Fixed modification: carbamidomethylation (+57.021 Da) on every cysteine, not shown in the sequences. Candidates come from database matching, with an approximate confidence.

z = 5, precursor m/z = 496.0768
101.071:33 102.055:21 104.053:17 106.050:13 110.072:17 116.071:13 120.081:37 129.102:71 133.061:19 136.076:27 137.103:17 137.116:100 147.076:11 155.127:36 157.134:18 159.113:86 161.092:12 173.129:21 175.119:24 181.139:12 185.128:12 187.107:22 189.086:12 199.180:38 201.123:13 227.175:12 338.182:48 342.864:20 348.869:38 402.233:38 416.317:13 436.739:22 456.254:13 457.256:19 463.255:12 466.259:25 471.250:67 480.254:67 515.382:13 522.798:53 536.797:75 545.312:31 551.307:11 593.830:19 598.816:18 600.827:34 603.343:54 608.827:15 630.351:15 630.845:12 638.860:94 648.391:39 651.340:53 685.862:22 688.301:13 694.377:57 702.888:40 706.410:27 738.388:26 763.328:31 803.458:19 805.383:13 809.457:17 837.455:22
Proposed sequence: RRNKSTESLQANVQRLKEYR
How sure: strong
Close rivals: nothing close
Modified residues: none | Elemental formula: C103H178N38O33 | Calculated monoisotopic mass: 2475.3419 Da | Explained intensity: 35% | Order taken from the database: R1-E7, N12-E18
Fragment ions: imm Q (101.071), imm E (102.055), imm Y (136.076), y1 (175.119), y2 (338.182), b7²⁺ (436.739), b8-H2O²⁺ (471.250), b8²⁺ (480.254), b9²⁺ (536.797), b10²⁺ (600.827), y9²⁺ (603.343), y10-NH3²⁺ (630.351), y10²⁺ (638.860), y11-NH3²⁺ (694.377), y11²⁺ (702.888)

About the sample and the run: Organism(s): Homo sapiens. Recorded for this sample: material: cell lysate; method: SILAC, Q Exactive; silac pair: MCF-10A vs MCF-7. Proteins were proteolysed with trypsin. Tandem mass spectra were obtained by HCD.